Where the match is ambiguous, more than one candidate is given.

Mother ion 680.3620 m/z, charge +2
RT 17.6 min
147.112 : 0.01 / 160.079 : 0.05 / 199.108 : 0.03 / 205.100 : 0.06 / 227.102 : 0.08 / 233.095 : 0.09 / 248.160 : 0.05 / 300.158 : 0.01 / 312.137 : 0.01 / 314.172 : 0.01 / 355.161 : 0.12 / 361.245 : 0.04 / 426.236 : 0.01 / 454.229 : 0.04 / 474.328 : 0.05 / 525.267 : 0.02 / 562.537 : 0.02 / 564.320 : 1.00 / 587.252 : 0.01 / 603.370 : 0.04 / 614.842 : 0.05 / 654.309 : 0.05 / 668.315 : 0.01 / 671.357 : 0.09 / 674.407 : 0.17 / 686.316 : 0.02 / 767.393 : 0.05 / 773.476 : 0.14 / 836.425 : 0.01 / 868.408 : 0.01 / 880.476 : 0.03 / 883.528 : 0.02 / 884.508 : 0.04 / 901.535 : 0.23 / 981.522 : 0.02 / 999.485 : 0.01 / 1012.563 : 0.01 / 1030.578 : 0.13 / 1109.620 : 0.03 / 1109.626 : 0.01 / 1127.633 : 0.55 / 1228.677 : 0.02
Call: MTPEQVAEILTK
ID confidence: very strong
Calculated monoisotopic mass: 1358.7116 Da
Error: -1.5 ppm
Intensity explained: 94%
Cleavages seen: 11 of 11
Neutral mass: 1358.709 Da
Annotation: 147.112 = y1 +K | 248.160 = y2 +T | 361.245 = y3 +L | 474.328 = y4 +I | 603.370 = y5 +E | 674.407 = y6 +A | 773.476 = y7 +V | 901.535 = y8 +Q | 1030.578 = y9 +E | 1127.633 = y10 +P | 564.320 = y10^2+ | 1228.677 = y11 +T | 614.842 = y11^2+ | 233.095 = b2 +MT | 587.252 = b5 +PEQ | 686.316 = b6 +V | 999.485 = b9 +AEI | 883.528 = y8-H2O | 884.508 = y8-NH3 | 1012.563 = y9-H2O | 1109.620 = y10-H2O | 312.137 = b3-H2O | 205.100 = a2 | 671.357 = parent-H2O^2+ | 199.108 = TP internal | 227.102 = PE internal | 300.158 = VAE internal | 314.172 = AEI internal | 355.161 = PEQ internal | 454.229 = PEQV internal | 525.267 = PEQVA internal | 654.309 = PEQVAE internal

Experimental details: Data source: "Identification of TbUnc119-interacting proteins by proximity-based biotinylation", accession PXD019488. Organism of origin: Trypanosoma brucei. Experimental condition: strain: procyclic form; material: cells; genotype: N-terminal BioID2 fusion of TbUnc119 (3HA-BioID2-TbUnc119), cumate-inducible; treatment: proximity biotinylation bait: TbUnc119; extract: streptavidin affinity-purified biotinylated proteins, on-bead trypsin digest. Digested with trypsin. Instrument: TripleTOF 5600.